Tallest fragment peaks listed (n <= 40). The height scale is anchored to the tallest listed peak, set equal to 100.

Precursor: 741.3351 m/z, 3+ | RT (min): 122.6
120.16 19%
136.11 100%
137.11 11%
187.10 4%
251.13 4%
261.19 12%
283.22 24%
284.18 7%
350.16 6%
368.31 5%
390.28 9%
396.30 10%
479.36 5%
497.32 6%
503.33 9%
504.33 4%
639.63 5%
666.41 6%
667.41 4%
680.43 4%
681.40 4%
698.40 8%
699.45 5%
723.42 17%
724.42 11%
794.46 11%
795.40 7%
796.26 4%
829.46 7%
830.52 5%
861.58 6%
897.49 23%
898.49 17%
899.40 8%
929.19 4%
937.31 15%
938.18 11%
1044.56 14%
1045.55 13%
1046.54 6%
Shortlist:
- [+27.9949]-SAYPGQITSNMFCAGYLEGGK | very low, 25%
- S[+27.9949]AYPGQITSNMFCAGYLEGGK | very low, 15%
Observed mass: 2220.983 Da
Annotation under the best match:
120.16 19% (imm. F)
136.11 100% (imm. Y)
137.11 11% (?)
187.10 4% (b2)
251.13 4% (?)
261.19 12% (y3)
283.22 24% (?)
284.18 7% (?)
350.16 6% (b3)
368.31 5% (?)
390.28 9% (y4)
396.30 10% (?)
479.36 5% (?)
497.32 6% (?)
503.33 9% (y5)
504.33 4% (?)
639.63 5% (?)
666.41 6% (y6)
667.41 4% (?)
680.43 4% (?)
681.40 4% (?)
698.40 8% (?)
699.45 5% (?)
723.42 17% (y7)
724.42 11% (?)
794.46 11% (y8)
795.40 7% (y8 13C)
796.26 4% (?)
829.46 7% (b8-NH3)
830.52 5% (?)
861.58 6% (?)
897.49 23% (y9)
898.49 17% (y9 13C)
899.40 8% (?)
929.19 4% (?)
937.31 15% (y18++)
938.18 11% (?)
1044.56 14% (y10)
1045.55 13% (?)
1046.54 6% (?)

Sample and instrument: The sample comes from Homo sapiens. The sample: strain: HEK-293T/17; material: cells, whole-cell extract; extract: streptavidin affinity purification, on-bead tryptic digest. The sample was digested using trypsin. Instrument: Orbitrap Fusion, HCD. Fragments were measured at unit resolution, so match them within 0.5 m/z.